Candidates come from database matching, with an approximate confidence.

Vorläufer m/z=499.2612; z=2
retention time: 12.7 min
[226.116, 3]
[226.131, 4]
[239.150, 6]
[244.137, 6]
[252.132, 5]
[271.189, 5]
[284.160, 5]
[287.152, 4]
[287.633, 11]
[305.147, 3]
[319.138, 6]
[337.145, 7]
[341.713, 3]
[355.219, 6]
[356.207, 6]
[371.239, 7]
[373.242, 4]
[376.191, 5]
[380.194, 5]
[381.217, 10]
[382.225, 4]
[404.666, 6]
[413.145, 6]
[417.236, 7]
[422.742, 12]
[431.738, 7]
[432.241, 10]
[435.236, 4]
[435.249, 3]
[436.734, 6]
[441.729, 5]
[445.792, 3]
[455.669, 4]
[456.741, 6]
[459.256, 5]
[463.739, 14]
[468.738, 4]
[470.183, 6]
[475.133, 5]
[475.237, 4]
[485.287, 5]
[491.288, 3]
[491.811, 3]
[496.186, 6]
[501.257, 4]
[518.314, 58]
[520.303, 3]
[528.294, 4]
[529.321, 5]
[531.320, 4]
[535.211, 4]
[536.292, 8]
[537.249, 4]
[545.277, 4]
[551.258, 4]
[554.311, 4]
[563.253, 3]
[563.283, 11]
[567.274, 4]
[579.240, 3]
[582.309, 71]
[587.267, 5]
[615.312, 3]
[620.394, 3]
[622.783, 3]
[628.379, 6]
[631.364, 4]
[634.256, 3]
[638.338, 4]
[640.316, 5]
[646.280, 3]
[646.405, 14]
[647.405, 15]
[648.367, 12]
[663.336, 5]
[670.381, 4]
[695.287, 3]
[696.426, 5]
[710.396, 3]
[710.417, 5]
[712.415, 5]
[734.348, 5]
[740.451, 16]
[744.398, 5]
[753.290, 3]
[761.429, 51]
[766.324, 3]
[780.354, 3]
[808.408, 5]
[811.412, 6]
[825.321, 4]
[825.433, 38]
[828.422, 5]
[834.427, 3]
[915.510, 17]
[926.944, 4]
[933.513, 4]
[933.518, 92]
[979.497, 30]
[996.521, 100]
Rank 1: ATDKFIM[Oxidation]R (0.99)
Chemical formula: C43H72N12O13S
Precursor error: +1.6 ppm
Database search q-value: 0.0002
Organism: Brucella abortus
Order not shown by the fragments: I6-R8
Explained peaks: 371.239 -> y3-CH4SO; 435.236 -> y3; 463.739 -> y7^2+; 545.277 -> b5-H2O; 563.283 -> b5; 582.309 -> y4; 646.405 -> y5-CH4SO; 710.396 -> y5; 761.429 -> y6-CH4SO; 808.408 -> y6-NH3; 825.433 -> y6

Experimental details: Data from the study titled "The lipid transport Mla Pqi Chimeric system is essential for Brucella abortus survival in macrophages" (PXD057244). The sample was taken from Brucella abortus. Sample details: material: cell lysate; extract: Strep-tag affinity pull-down of MpcA (MagStrep XT beads). Digestion protease: trypsin. Measurements were performed with timsTOF Pro as the instrument.